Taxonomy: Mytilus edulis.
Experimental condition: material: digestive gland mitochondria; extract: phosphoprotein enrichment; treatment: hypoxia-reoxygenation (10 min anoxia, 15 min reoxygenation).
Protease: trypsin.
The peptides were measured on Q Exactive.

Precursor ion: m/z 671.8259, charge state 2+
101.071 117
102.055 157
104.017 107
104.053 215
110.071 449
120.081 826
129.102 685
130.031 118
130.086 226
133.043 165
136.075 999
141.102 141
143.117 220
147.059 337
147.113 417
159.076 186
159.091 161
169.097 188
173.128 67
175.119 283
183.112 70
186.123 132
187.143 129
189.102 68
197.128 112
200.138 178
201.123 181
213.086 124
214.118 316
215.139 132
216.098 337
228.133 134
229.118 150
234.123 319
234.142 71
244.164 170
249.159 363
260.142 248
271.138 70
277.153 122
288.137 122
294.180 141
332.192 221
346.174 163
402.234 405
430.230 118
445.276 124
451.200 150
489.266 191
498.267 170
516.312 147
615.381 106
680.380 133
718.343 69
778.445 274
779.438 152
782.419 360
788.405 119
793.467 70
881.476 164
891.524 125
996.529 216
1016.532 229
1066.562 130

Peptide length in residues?
The peptide has 13 residues.

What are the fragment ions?
- 147.113: y1
- 294.180: y2
- 498.267: y4
- 782.419: y7
- 881.476: y8
- 159.076: b2
- 216.098: b3
- 129.102: y1-18
- 130.086: y1-17
- 277.153: y2-17
- 101.071: Imm-Q
- 104.053: Imm-M
- 120.081: Imm-F

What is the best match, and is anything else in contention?
#1 TGGMDVGQVGFFK: 0.99

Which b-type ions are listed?
b2 and b3.

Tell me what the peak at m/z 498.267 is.
The identity of the m/z 498.267 peak is y4: the last 4 residues (GFFK), charge 1+.

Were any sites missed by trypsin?
No site was missed.

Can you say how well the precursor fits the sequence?
Calculation gives m/z 671.8266, hence an error of -1.1 ppm.